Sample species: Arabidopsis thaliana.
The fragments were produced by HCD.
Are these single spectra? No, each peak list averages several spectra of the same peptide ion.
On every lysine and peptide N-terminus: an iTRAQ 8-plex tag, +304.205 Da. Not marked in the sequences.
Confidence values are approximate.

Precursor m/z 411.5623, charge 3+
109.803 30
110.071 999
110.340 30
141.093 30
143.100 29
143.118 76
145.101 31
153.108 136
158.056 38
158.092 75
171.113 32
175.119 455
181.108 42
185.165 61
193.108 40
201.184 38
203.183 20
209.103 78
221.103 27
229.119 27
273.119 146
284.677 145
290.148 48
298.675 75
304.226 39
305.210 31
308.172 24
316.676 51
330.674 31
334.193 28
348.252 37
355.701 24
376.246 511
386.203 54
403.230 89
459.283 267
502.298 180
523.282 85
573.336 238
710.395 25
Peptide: AM(ox)HAVIDR (prob. 99%)
Protein match: Ribulose bisphosphate carboxylase large chain (rbcL, O03042)
Location: 296-303
Order not shown by the fragments: none
Assigned peaks: 110.071 imm. H, 376.246 b1, 175.119 y1, 459.283 b2-CH4SO, 573.336 y5, 502.298 y4, 273.119 y2-NH3, 403.230 y3, 523.282 b2, 209.103 HA internal, 143.118 AV-CO internal, 158.092 y1-NH3, 386.203 y3-NH3, 290.148 y2, 181.108 HA-CO internal, 348.252 a1, 171.113 AV internal, 305.210 intact tag, 330.674 b3(2+), 229.119 ID internal, 710.395 y6, 308.172 HAV internal, 355.701 y6(2+)